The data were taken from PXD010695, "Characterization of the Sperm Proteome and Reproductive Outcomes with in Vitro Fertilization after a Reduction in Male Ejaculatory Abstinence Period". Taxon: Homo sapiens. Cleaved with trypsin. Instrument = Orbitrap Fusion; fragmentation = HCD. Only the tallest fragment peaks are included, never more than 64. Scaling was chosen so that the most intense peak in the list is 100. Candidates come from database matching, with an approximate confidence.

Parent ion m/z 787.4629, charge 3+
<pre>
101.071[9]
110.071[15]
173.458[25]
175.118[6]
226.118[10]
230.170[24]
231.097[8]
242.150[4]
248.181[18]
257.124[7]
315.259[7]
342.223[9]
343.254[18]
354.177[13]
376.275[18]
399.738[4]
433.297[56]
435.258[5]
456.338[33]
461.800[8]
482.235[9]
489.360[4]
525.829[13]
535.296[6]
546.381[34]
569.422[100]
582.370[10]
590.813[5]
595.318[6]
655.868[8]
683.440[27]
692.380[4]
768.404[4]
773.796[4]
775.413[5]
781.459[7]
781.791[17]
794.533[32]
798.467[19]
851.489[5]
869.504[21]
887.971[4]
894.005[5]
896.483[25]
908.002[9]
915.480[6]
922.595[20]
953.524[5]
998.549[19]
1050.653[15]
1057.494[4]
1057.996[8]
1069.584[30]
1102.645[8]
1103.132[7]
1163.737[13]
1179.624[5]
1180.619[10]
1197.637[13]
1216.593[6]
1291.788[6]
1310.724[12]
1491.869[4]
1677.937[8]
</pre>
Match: [TMT6plex]-LLLPQQQLQAEADHLGK[TMT6plex]
Match probability: 0.99
Mods: a TMT 6/10/11-plex tag on the N-terminus and a TMT 6/10/11-plex tag on K17
Matched intensity: 82%
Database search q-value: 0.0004
Residues whose order the peaks leave open: P4-Q5
Peak identities:
376.275 y1
433.297 y2
546.381 y3
683.440 y4
342.223 y4++
798.467 y5
399.738 y5++
869.504 y6
435.258 y6++
998.549 y7
1069.584 y8
535.296 y8++
1197.637 y9
1310.724 y10
655.868 y10++
896.483 y14++
343.254 b1
456.338 b2
569.422 b3
794.533 b5
922.595 b6
1050.653 b7
1163.737 b8
1291.788 b9
1491.869 b11
1677.937 b13
908.002 b14++
851.489 y6-H2O
1179.624 y9-H2O
1180.619 y9-NH3
590.813 y9-NH3++
775.413 y12-NH3++
887.971 y14-NH3++
315.259 a1
781.459 p-H2O+++
781.791 p-NH3+++
226.118 int PQ
242.150 int QL
257.124 int QQ
354.177 int PQQ
482.235 int PQQQ
595.318 int PQQQL
101.071 immonium Q
110.071 immonium H
230.170 tag ion